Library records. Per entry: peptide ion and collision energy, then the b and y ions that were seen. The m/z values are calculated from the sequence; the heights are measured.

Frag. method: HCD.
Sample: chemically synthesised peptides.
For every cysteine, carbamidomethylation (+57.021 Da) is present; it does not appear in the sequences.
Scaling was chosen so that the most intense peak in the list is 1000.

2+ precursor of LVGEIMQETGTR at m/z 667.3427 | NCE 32
1220.594: 60 [y11] / 1121.526: 1000 [y10] / 1064.504: 100 [y9] / 935.461: 410 [y8] /
822.377: 700 [y7] / 691.337: 300 [y6] / 610.801: 10 [y11^2] / 563.278: 180 [y5] /
512.308: 20 [b5] / 468.234: 20 [y8^2] / 434.236: 160 [y4] / 411.692: 20 [y7^2] /
399.224: 160 [b4] / 333.188: 70 [y3] / 276.167: 20 [y2] / 270.181: 100 [b3] /
213.160: 340 [b2] / 175.119: 70 [y1]

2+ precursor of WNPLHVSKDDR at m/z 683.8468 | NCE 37
1192.575: 40 [b10] / 1180.607: 20 [y10] / 1066.564: 530 [y9] / 969.511: 180 [y8] /
856.427: 670 [y7] / 747.394: 20 [b6] / 719.368: 650 [y6] / 648.325: 50 [b5] /
620.300: 680 [y5] / 590.807: 80 [y10^2] / 533.786: 340 [y9^2] / 533.268: 60 [y4] /
511.266: 10 [b4] / 485.259: 100 [y8^2] / 428.717: 490 [y7^2] / 405.173: 80 [y3] /
398.182: 70 [b3] / 301.130: 420 [b2] / 290.146: 1000 [y2] / 175.119: 630 [y1]

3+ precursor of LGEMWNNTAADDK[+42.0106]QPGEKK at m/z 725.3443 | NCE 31
1557.750: 30 [y14] / 1443.707: 80 [y13] / 1329.664: 100 [y12] / 1228.617: 270 [y11] /
1157.580: 350 [y10] / 1086.543: 250 [y9] / 1030.971: 230 [y18^2] / 1002.460: 50 [y17^2] /
971.516: 200 [y8] / 937.939: 190 [y16^2] / 872.418: 390 [y15^2] / 856.489: 190 [y7] /
779.379: 340 [y14^2] / 731.318: 20 [b6] / 722.357: 150 [y13^2] / 686.383: 60 [y6] /
665.336: 110 [y12^2] / 617.275: 20 [b5] / 614.812: 70 [y11^2] / 579.293: 80 [y10^2] /
558.325: 1000 [y5] / 543.775: 30 [y9^2] / 486.261: 50 [y8^2] / 461.272: 50 [y4] /
431.196: 70 [b4] / 428.748: 50 [y7^2] / 300.155: 540 [b3] / 279.666: 20 [y5^2] /
275.208: 160 [y2] / 171.113: 320 [b2] / 147.113: 80 [y1]

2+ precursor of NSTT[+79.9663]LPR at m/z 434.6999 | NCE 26
754.349: 310 [y6] / 566.270: 120 [y4] / 385.256: 390 [y3] / 377.678: 170 [y6^2] /
334.162: 70 [y5^2] / 272.172: 1000 [y2] / 202.082: 520 [b2] / 175.119: 280 [y1]

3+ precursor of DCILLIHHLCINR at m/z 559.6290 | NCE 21
865.460: 10 [b7] / 812.420: 20 [y6] / 728.401: 10 [b6] / 701.411: 920 [y11^2] /
675.361: 20 [y5] / 644.869: 1000 [y10^2] / 615.317: 40 [b5] / 588.327: 400 [y9^2] /
562.277: 40 [y4] / 558.305: 30 [b9^2] / 531.785: 230 [y8^2] / 502.233: 80 [b4] /
501.763: 20 [b8^2] / 475.243: 150 [y7^2] / 406.713: 40 [y6^2] / 389.149: 150 [b3] /
276.065: 390 [b2]

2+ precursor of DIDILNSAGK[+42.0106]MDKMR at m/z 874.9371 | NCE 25
1574.755: 100 [b14] / 1520.756: 90 [y13] / 1292.645: 660 [y11] / 1179.561: 1000 [y10] /
1065.518: 470 [y9] / 978.486: 400 [y8] / 907.449: 580 [y7] / 817.424: 400 [y14^2] /
771.388: 110 [b7] / 760.882: 510 [y13^2] / 703.368: 760 [y12^2] / 680.322: 100 [y5] /
646.826: 340 [y11^2] / 590.284: 110 [y10^2] / 570.313: 120 [b5] / 549.281: 80 [y4] /
457.229: 830 [b4] / 434.254: 240 [y3] / 344.145: 910 [b3] / 306.159: 60 [y2] /
229.118: 130 [b2] / 175.119: 70 [y1]

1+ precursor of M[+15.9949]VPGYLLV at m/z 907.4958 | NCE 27
790.417: 200 [b7] / 677.333: 220 [b6] / 661.392: 1000 [y6] / 564.249: 110 [b5] /
401.185: 20 [b4] / 344.164: 20 [b3] / 247.111: 40 [b2]

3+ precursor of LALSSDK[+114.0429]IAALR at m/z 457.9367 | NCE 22
1074.590: 30 [y9] / 987.558: 40 [y8] / 942.525: 20 [b8] / 829.441: 150 [b7] /
785.499: 20 [y6] / 629.859: 440 [y11^2] / 594.341: 1000 [y10^2] / 587.304: 20 [b6] /
543.361: 150 [y5] / 537.799: 380 [y9^2] / 507.285: 20 [b9^2] / 494.283: 110 [y8^2] /
471.766: 30 [b8^2] / 450.767: 30 [y7^2] / 430.277: 570 [y4] / 415.224: 40 [b7^2] /
393.253: 60 [y6^2] / 385.245: 20 [b4] / 359.240: 210 [y3] / 298.213: 60 [b3] /
288.203: 60 [y2] / 272.184: 30 [y5^2] / 215.642: 30 [y4^2] / 185.128: 390 [b2] /
175.119: 50 [y1]

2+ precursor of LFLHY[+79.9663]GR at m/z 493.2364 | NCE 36
872.381: 140 [y6] / 725.313: 570 [y5] / 612.229: 810 [y4] / 475.170: 520 [y3] /
436.694: 110 [y6^2] / 363.160: 230 [y5^2] / 306.618: 1000 [y4^2] / 261.160: 210 [b2] /
232.140: 100 [y2] / 175.119: 260 [y1]

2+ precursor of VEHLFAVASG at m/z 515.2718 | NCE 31
867.472: 260 [b8] / 796.435: 510 [b7] / 697.367: 760 [b6] / 626.330: 200 [b5] /
479.261: 190 [b4] / 398.721: 20 [b7^2] / 366.177: 210 [b3] / 349.187: 30 [b6^2] /
234.108: 170 [y3] / 229.118: 100 [b2] / 163.071: 1000 [y2]